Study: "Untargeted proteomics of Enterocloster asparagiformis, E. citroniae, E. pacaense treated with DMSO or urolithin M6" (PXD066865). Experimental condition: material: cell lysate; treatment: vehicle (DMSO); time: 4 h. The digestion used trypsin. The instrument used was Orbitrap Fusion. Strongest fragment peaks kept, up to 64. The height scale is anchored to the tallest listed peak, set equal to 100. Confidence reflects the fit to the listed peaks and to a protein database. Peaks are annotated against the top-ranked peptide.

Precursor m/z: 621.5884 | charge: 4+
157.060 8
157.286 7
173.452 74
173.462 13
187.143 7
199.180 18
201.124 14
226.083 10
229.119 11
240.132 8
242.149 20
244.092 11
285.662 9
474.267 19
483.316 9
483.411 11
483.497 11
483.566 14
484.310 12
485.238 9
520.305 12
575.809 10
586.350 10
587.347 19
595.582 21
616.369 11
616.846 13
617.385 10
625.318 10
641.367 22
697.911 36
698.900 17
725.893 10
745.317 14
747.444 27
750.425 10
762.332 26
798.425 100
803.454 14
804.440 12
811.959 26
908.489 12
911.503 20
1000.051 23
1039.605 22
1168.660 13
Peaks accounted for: 798.425 [y6], 911.503 [y7], 1039.605 [y8], 520.305 [y8++], 641.367 [y10++], 697.911 [y11++], 747.444 [y12++], 811.959 [y13++], 1000.051 [y16++], 242.149 [b2], 485.238 [b4], 803.454 [y13-NH3++], 745.317 [b6-NH3], 201.124 [int(VE-CO)], 226.083 [int(NE-H2O)], 229.119 [int(VE)], 244.092 [int(NE)], 484.310 [int(ILEK)]
Best candidate: LQNEYNVEVILEKLPFEHIR [confident]
Error: +1.0 ppm
Intensity explained: 49%
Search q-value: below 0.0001
Measured neutral mass: 2482.324 Da